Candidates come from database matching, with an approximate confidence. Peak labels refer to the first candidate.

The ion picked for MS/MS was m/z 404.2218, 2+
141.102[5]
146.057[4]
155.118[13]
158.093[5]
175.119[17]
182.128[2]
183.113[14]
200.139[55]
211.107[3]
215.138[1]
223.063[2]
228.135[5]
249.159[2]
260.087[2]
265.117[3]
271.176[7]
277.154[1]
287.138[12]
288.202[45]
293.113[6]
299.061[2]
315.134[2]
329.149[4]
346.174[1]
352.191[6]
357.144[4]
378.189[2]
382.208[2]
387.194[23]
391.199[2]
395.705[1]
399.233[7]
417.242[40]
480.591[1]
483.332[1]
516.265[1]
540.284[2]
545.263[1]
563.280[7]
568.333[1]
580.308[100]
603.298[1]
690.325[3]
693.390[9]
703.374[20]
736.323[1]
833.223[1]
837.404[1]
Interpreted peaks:
158.09,y1-17
175.12,y1
200.14,a3
228.14,b3
265.12,int. YE-28
271.18,y2-17
288.20,y2
293.11,int. YE
391.20,b4
395.71,p-17^2
399.23,y3-18
417.24,y3
563.28,y4-17
580.31,y4
Putative peptide: GVAYEIR
Probability: 40%
Close rivals: GVAEYIR 10%
These differ by one swap of neighbours.
Precursor neutral mass: 806.429 Da

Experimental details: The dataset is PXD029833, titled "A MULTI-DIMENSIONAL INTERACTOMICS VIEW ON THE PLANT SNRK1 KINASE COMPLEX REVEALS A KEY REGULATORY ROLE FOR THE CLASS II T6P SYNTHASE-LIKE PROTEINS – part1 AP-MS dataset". The sample was obtained from Arabidopsis thaliana. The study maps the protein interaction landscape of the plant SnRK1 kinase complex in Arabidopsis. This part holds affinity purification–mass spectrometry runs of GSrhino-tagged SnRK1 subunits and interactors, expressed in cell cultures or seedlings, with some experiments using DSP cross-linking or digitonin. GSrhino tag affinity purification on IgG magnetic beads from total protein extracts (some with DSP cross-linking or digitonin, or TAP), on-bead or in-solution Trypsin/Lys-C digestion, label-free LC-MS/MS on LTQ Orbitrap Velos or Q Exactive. Protein digestion was performed with trypsin.